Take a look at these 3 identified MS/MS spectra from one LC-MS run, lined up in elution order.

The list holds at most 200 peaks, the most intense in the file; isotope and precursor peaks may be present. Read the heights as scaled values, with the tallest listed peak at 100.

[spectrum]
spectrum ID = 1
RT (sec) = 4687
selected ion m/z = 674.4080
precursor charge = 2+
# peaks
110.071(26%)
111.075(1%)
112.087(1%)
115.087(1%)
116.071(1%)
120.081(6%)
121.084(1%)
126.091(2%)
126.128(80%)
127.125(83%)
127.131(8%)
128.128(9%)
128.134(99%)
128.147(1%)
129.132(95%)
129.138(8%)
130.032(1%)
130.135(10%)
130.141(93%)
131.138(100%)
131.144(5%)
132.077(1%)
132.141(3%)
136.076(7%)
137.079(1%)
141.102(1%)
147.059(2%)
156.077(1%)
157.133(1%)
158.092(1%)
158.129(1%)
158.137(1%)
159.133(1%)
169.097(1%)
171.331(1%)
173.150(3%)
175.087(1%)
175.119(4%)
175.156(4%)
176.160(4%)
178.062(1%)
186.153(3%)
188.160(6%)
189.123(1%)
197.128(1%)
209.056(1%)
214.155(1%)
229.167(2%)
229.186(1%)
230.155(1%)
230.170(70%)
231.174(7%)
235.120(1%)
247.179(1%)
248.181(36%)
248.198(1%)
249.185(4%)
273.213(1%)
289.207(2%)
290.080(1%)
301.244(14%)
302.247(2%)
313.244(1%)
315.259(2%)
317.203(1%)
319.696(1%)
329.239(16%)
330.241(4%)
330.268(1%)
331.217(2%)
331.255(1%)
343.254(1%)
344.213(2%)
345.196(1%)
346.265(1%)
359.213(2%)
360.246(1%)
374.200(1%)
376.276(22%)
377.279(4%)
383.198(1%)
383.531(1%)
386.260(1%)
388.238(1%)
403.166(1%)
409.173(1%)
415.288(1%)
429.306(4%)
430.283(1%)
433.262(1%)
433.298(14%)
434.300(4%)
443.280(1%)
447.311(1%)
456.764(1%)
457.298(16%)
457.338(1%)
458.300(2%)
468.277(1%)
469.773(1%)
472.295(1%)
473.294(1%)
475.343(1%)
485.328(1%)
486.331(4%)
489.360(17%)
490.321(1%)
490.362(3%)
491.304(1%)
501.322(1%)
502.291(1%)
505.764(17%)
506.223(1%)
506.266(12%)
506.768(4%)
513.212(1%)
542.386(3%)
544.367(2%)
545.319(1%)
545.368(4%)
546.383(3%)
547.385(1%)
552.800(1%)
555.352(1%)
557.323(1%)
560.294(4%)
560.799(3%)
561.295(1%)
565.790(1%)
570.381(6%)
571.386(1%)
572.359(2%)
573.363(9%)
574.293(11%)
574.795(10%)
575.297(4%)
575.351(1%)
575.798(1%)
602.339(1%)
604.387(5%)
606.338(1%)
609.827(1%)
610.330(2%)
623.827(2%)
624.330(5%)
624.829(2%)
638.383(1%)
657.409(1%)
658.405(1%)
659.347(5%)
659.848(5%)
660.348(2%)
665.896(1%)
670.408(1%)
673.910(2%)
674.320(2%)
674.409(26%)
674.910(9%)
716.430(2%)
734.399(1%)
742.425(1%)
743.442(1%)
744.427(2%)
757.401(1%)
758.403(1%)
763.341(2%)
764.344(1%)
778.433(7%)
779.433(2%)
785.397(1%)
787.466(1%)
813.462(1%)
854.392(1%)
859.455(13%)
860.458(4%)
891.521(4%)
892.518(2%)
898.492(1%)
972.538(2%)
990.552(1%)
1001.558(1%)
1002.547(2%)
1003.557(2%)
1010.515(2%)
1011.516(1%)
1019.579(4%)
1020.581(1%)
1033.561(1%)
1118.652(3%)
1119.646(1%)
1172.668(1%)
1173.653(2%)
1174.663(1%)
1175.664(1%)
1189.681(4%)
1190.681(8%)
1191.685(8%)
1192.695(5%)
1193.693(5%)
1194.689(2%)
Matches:
#1 [+229.1629]-VQLC[+71.0371]DLK[+229.1629] | 0.90
Fragment ions:
  131.138 reporter
  128.134 reporter
  129.132 reporter
  130.141 reporter
  127.125 reporter
  126.128 reporter
  230.170 tag ion
  674.409 precursor²⁺
  376.276 y1
  489.360 y2
  457.298 b2
  329.239 b1
  301.244 a1
  859.455 b5
  130.135 reporter
  128.128 reporter
  674.910 precursor²⁺ iso1
  129.138 reporter
  127.131 reporter
  778.433 y4
  231.174 tag ion iso1
  570.381 b3
  131.144 reporter
  604.387 y3
  1019.579 y6
  429.306 a2
  891.521 y5
  377.279 y1 iso1
  330.241 b1 iso1
  860.458 b5 iso1
  542.386 a3
  132.141 reporter iso1
  490.362 y2 iso1
  302.247 a1 iso1
  972.538 b6
  744.427 b4
  1002.547 y6-NH3
  716.430 a4
  779.433 y4 iso1
  892.518 y5 iso1
  458.300 b2 iso1
  1003.557 y6-NH3 iso1
  571.386 b3 iso1
  1001.558 y6-H2O
  403.166 LC[+71.0371]D internal
  1020.581 y6 iso1
  665.896 precursor-NH3²⁺

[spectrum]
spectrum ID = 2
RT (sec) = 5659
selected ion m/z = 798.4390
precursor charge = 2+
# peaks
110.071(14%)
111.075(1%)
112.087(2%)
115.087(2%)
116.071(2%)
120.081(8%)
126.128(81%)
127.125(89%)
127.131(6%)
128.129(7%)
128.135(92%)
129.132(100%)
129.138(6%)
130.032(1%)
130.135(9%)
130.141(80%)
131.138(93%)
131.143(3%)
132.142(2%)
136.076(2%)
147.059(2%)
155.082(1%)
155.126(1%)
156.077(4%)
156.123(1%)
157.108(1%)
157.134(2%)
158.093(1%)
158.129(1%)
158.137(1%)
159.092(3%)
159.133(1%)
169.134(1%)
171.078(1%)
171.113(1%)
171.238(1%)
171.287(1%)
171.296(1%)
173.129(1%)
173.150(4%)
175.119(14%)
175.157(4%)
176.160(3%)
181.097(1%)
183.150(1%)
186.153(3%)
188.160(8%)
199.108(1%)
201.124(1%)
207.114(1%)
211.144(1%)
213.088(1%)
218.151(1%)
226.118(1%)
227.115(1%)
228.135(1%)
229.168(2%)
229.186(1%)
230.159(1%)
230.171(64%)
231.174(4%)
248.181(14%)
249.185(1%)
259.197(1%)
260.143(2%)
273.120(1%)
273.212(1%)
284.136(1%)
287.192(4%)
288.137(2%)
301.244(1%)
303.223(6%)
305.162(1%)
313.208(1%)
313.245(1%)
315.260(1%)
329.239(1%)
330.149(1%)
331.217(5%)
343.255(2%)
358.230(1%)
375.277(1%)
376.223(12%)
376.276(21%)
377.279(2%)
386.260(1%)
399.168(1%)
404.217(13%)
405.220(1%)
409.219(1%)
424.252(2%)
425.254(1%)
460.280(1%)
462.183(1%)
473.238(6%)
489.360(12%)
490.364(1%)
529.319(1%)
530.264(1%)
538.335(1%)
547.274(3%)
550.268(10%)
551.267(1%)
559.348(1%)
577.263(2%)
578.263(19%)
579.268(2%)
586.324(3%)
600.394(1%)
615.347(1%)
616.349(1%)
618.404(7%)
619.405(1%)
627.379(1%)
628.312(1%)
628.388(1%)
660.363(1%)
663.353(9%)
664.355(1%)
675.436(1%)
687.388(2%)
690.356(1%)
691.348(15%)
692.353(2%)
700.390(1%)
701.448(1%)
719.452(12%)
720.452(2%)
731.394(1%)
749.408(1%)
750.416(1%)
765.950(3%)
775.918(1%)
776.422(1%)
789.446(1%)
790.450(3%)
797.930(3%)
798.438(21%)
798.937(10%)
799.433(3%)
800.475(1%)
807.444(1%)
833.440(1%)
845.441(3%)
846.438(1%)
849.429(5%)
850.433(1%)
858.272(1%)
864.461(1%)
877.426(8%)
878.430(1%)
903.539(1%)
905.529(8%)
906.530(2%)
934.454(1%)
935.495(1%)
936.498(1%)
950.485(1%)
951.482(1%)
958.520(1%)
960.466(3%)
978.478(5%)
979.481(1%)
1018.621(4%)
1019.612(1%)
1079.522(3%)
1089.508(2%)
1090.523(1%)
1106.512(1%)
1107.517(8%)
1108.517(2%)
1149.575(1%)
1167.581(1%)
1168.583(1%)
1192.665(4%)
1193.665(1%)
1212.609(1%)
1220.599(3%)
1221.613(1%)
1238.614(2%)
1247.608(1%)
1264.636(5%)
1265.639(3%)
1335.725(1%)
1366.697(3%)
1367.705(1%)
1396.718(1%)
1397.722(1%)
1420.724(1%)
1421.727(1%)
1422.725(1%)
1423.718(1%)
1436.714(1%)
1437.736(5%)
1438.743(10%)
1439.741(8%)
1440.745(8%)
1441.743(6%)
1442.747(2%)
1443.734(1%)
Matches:
#1 [+229.1629]-C[+71.0371]C[+71.0371]LWTELK[+229.1629] | 0.90
Fragment ions:
  129.132 reporter
  131.138 reporter
  128.135 reporter
  127.125 reporter
  126.128 reporter
  130.141 reporter
  230.171 tag ion
  798.438 precursor²⁺
  376.276 y1
  578.263 b2
  691.348 b3
  404.217 b1
  489.360 y2
  376.223 a1
  719.452 y4
  550.268 a2
  798.937 precursor²⁺ iso1
  663.353 a3
  130.135 reporter
  905.529 y5
  1107.517 b6
  877.426 b4
  618.404 y3
  128.129 reporter
  127.131 reporter
  129.138 reporter
  849.429 a4
  978.478 b5
  231.174 tag ion iso1
  1192.665 y7
  1018.621 y6
  960.466 b5-H2O
  159.092 immonium W
  131.143 reporter
  1079.522 a6
  1220.599 b7
  799.433 precursor²⁺ iso2
  1089.508 b6-H2O
  132.142 reporter iso1
  720.452 y4 iso1
  579.268 b2 iso1
  377.279 y1 iso1
  1108.517 b6 iso1
  906.530 y5 iso1
  692.353 b3 iso1
  979.481 b5 iso1
  619.405 y3 iso1
  878.430 b4 iso1
  950.485 a5
  1221.613 b7 iso1
  405.220 b1 iso1
  1193.665 y7 iso1
  600.394 y3-H2O
  551.267 a2 iso1
  490.364 y2 iso1
  951.482 a5 iso1
  850.433 a4 iso1
  530.264 LWTE internal
  664.355 a3 iso1

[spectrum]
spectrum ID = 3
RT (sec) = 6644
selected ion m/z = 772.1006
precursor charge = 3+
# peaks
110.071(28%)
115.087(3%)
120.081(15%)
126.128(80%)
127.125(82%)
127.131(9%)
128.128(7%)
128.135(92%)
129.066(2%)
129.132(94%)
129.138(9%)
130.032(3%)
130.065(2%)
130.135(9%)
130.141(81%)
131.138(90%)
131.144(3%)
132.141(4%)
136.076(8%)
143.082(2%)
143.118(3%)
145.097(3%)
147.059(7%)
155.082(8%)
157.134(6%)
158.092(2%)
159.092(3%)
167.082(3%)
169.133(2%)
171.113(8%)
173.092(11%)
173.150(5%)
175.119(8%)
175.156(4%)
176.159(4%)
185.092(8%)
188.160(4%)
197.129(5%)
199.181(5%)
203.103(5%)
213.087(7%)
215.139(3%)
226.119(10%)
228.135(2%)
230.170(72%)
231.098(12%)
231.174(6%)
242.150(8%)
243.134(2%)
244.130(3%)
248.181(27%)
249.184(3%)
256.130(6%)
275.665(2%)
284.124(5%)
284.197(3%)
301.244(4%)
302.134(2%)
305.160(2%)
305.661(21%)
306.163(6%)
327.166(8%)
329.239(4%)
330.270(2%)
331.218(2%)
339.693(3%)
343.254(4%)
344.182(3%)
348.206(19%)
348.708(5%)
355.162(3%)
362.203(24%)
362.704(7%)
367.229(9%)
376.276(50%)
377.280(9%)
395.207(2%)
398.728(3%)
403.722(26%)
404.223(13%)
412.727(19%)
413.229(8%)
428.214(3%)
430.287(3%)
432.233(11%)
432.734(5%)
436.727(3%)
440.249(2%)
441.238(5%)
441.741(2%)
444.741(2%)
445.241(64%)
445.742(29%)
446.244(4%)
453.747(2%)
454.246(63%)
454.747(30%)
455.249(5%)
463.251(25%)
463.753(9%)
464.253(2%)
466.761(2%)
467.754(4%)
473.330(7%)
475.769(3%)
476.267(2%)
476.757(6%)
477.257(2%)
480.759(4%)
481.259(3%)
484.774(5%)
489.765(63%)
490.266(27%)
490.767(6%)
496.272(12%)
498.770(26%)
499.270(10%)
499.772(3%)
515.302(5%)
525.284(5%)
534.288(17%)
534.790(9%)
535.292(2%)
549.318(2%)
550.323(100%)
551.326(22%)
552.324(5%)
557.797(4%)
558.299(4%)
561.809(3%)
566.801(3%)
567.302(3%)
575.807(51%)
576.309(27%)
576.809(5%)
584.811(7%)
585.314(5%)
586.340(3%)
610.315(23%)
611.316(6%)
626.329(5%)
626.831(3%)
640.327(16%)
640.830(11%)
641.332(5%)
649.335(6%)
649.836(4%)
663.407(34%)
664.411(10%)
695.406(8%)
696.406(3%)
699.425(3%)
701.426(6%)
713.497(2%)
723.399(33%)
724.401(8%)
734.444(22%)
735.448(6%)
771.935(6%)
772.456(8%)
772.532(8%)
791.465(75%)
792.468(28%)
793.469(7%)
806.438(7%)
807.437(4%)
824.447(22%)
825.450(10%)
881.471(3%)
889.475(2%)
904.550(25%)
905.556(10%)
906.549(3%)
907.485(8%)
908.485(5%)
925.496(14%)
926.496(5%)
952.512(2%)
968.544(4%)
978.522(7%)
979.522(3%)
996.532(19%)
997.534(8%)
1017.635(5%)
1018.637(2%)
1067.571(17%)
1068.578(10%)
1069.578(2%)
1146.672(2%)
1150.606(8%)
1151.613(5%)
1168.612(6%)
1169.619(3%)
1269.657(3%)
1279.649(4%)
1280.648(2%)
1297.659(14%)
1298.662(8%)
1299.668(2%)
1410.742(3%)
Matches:
#1 [+229.1629]-HENITTAATEIIGAIC[+71.0371]K[+229.1629] | 0.90
Fragment ions:
  550.323 y2
  129.132 reporter
  128.135 reporter
  131.138 reporter
  127.125 reporter
  130.141 reporter
  126.128 reporter
  791.465 y5
  230.170 tag ion
  454.246 b6-H2O²⁺
  489.765 b7-H2O²⁺
  575.807 b9-H2O²⁺
  376.276 y1
  663.407 y3
  723.399 b4
  454.747 b6-H2O²⁺ iso1
  110.071 immonium H
  792.468 y5 iso1
  576.309 b9-H2O²⁺ iso1
  490.266 b7-H2O²⁺ iso1
  498.770 b7²⁺
  403.722 b5-H2O²⁺
  904.550 y6
  463.251 b6²⁺
  362.203 b4²⁺
  610.315 b3
  824.447 b5
  551.326 y2 iso1
  734.444 y4
  305.661 b3²⁺
  996.532 b7
  412.727 b5²⁺
  534.288 b8²⁺
  1067.571 b8
  640.327 b10-H2O²⁺
  1297.659 b10
  925.496 b6
  404.223 b5-H2O²⁺ iso1
  231.098 TE internal
  496.272 b2
  173.092 TA internal
  640.830 b10-H2O²⁺ iso1
  664.411 y3 iso1
  226.119 TAA-H2O internal
  825.450 b5 iso1
  905.556 y6 iso1
  499.270 b7²⁺ iso1
  1068.578 b8 iso1
  377.280 y1 iso1
  367.229 b1
  127.131 reporter
  463.753 b6²⁺ iso1
  129.138 reporter
  130.135 reporter
  534.790 b8²⁺ iso1
  413.229 b5²⁺ iso1
  997.534 b7 iso1
  185.092 TT-H2O internal
  1150.606 b9-H2O
  1298.662 b10 iso1
  695.406 y11²⁺
  724.401 b4 iso1
  907.485 b6-H2O
  155.082 TA-H2O internal
  242.150 IGA internal
  171.113 IG internal
  362.704 b4²⁺ iso1
  128.128 reporter
  213.087 TE-H2O internal
  584.811 b9²⁺
  793.469 y5 iso2
  978.522 b7-H2O
  806.438 b5-H2O
  735.448 y4 iso1
  649.335 b10²⁺
  231.174 tag ion iso1
  490.767 b7-H2O²⁺ iso2
  1168.612 b9
  611.316 b3 iso1
  306.163 b3²⁺ iso1
  284.124 ATE-H2O internal
  908.485 b6-H2O iso1
  576.809 b9-H2O²⁺ iso2
  197.129 IT-H2O internal
  1017.635 y7
  641.332 b10-H2O²⁺ iso2
  1151.613 b9-H2O iso1
  585.314 b9²⁺ iso1
  455.249 b6-H2O²⁺ iso2
  926.496 b6 iso1
  203.103 TT internal
  552.324 y2 iso2
  525.284 b8-H2O²⁺
  649.836 b10²⁺ iso1
  1279.649 b10-H2O
  132.141 reporter iso1
  968.544 a7
  807.437 b5-H2O iso1
  215.139 IT internal
  131.144 reporter
  244.130 TAA internal
  499.772 b7²⁺ iso2
  145.097 TA-CO internal
  1410.742 b11
  979.522 b7-H2O iso1
  344.182 TEI internal
  115.087 AA-CO internal
  1169.619 b9 iso1
  1269.657 a10
  284.197 IIG internal
  143.118 IG-CO internal
  129.066 GA internal
  1280.648 b10-H2O iso1
  1069.578 b8 iso2
  1018.637 y7 iso1
  1299.668 b10 iso2
  275.665 y2²⁺
  464.253 b6²⁺ iso2
  535.292 b8²⁺ iso2
  228.135 NI internal
  243.134 EI internal
  302.134 ATE internal
  1146.672 y8
  143.082 AA internal

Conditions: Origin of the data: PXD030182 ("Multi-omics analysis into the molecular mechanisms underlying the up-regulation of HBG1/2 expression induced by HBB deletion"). The biological material was derived from Homo sapiens. The sample: strain: HUDEP2; material: cells; mixed conditions: wild type and HBB knockout. Cleaved with trypsin. Which instrument and fragmentation? LTQ Orbitrap and HCD.